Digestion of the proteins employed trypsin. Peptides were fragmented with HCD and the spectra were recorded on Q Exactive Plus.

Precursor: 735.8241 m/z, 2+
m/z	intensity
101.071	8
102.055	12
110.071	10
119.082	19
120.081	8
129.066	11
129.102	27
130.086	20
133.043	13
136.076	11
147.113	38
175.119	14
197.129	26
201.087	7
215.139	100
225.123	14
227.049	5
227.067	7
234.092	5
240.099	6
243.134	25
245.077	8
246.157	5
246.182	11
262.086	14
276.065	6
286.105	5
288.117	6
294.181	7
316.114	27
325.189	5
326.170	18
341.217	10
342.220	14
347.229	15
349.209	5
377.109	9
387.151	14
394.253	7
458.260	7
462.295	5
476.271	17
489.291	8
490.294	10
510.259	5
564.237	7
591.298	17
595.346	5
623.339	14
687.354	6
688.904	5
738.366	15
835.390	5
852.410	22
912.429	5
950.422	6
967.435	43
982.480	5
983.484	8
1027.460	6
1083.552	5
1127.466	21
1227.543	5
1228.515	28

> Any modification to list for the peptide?
Reportable modification: yes; carbamidomethylation on C4.

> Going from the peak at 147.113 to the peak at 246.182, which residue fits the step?
Delta = 99.069; match: valine (V) (residue mass 99.068).

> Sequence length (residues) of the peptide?
The peptide is 12 residues long.

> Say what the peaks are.
147.113: y1 | 246.182: y2 | 347.229: y3 | 476.271: y4 | 591.298: y5 | 738.366: y6 | 852.410: y7 | 967.435: y8 | 1127.466: y9 | 564.237: y9++ | 1228.515: y10 | 243.134: b2 | 129.102: y1-H2O | 130.086: y1-NH3 | 458.260: y4-H2O | 835.390: y7-NH3 | 225.123: b2-H2O | 326.170: b3-H2O | 102.055: a1 | 215.139: a2 | 227.067: internal-DE-H2O | 234.092: internal-TC(cam)-CO | 245.077: internal-DE | 262.086: internal-TC(cam) | 276.065: internal-C(cam)D | 120.081: immonium F | 133.043: immonium C(cam)

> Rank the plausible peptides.
EITC(cam)DNFDETVK
Confidence in the match: 0.99

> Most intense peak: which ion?
m/z 215.139 = a2; the first 2 residues (EI), charge 1+, minus CO.